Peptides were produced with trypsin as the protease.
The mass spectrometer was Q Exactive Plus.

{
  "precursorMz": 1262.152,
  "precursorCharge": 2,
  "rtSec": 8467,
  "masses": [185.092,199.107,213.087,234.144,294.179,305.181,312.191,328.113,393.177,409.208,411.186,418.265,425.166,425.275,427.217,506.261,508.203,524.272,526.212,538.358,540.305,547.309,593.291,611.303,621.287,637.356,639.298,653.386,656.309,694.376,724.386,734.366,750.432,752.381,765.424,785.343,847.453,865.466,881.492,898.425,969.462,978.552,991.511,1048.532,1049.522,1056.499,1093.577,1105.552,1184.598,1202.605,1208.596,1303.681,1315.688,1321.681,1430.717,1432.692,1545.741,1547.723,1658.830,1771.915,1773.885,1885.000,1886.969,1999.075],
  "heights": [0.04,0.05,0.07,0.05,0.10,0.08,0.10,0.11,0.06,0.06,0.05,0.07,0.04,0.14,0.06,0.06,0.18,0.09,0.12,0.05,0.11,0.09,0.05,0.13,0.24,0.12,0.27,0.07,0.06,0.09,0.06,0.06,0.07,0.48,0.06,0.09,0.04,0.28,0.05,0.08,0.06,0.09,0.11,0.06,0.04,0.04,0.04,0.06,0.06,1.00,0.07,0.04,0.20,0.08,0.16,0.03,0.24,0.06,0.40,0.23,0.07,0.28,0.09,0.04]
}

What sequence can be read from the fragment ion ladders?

The precursor ion at m/z 1262.152 carries charge 2+, so its neutral mass is 2522.289 Da.

y series, C-terminal end first, starting from the mass of water plus a proton (19.018):
y2 234.144: +215.126 = a gap consistent with K + S
y3 305.181: +71.037 = A
y4 418.265: +113.084 = L/I
y5 547.309: +129.044 = E
y6 694.376: +147.067 = F
y 991.511: +297.135 = unidentified residues
y 1048.532: +57.021 = G
y 1105.552: +57.020 = G
y 1202.605: +97.053 = P
y 1315.688: +113.083 = L/I
y 1430.717: +115.029 = D
y 1545.741: +115.024 = D
y 1658.830: +113.089 = L/I
y 1771.915: +113.085 = L/I
y 1885.000: +113.085 = L/I
What is left from the last y ion to MH+: 638.30 = unidentified residues

The b ions, taken from the N-terminus, build up from a proton (1.007):
b2 213.087: +212.080 = a gap consistent with D + P
b3 328.113: +115.026 = D
b4 425.166: +97.053 = P
b5 526.212: +101.046 = T
b6 639.298: +113.086 = L/I
b7 752.381: +113.083 = L/I
b8 865.466: +113.085 = L/I
b9 978.552: +113.086 = L/I
b10 1093.577: +115.025 = D
b11 1208.596: +115.019 = D
b12 1321.681: +113.085 = L/I

What the steps support is {212.080}DPTLLLLDDLPGG{297.135}FELA{215.126}; they leave the rest open. Leu and Ile weigh the same, so both are written L.

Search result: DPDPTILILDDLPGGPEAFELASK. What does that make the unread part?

- DP: calculated 212.080, observed 212.080
- PEA: calculated 297.132, observed 297.135
- SK: calculated 215.127, observed 215.126
Total: 2522.279 Da calculated, 2522.289 Da from the precursor.

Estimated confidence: 0.99
Ion assignments: 234.14 = y2, 305.18 = y3, 418.27 = y4, 547.31 = y5, 694.38 = y6, 991.51 = y9, 1048.53 = y10, 1105.55 = y11, 1202.61 = y12, 1315.69 = y13, 1430.72 = y14, 1545.74 = y15, 1658.83 = y16, 1771.92 = y17, 1885.00 = y18, 213.09 = b2, 328.11 = b3, 425.17 = b4, 526.21 = b5, 639.30 = b6, 752.38 = b7, 865.47 = b8, 978.55 = b9, 1093.58 = b10, 1208.60 = b11, 1321.68 = b12, 1184.60 = y12-H2O, 593.29 = y12-NH3++, 508.20 = b5-H2O, 621.29 = b6-H2O, 734.37 = b7-H2O, 847.45 = b8-H2O, 1303.68 = b12-H2O, 185.09 = a2, 611.30 = a6, 724.39 = a7, 199.11 = int. PT, 294.18 = int. PTI-H2O, 312.19 = int. PTI, 411.19 = int. PDPT, 425.28 = int. PTIL, 427.22 = int. DPTI, 524.27 = int. PDPTI, 538.36 = int. PTILI, 637.36 = int. PDPTIL